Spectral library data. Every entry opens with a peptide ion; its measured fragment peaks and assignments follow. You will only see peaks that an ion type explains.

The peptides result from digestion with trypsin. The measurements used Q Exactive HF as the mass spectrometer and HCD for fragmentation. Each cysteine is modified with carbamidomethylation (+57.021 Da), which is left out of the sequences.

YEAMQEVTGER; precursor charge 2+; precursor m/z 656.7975
101.071 (I=119) <imm. Q>
136.076 (I=527) <imm. Y>
265.118 (I=437) <a2>
293.112 (I=667) <b2>
364.148 (I=392) <b3>
462.226 (I=189) <y4>
561.292 (I=226) <y5>
690.335 (I=414) <y6>
818.394 (I=373) <y7>
949.439 (I=335) <y8>
1020.477 (I=1000) <y9>
Probability: 99%